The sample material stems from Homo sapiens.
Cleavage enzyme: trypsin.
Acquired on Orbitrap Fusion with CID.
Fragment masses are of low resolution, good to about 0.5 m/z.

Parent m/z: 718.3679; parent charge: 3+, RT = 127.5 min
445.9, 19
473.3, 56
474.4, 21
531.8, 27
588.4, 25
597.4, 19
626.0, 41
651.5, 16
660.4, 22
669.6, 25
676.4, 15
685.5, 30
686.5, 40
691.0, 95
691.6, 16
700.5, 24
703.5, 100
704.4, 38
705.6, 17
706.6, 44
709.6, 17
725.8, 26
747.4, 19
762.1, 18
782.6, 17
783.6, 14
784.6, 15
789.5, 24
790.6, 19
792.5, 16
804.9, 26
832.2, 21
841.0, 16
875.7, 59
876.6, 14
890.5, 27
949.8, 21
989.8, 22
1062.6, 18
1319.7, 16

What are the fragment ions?
- b6++, 445.9
- y2, 473.3
- y2 isotope, 474.4
- b8++, 531.8
- y3, 588.4
- b9++, 597.4
- b10++, 626.0
- b11-H2O++, 660.4
- b11++, 669.6
- b4, 676.4
- y4, 703.5
- y4 isotope, 704.4
- b12++, 725.8
- b5, 789.5
- y13++, 804.9
- b14++, 841.0
- b6, 890.5
- b8, 1062.6
- b11-H2O, 1319.7

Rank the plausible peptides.
(+229.16)-SEVMLTGDMGSLDDPK(+229.16) [99%]

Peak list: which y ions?
y2, y3, y4 and y13.

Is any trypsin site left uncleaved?
Zero.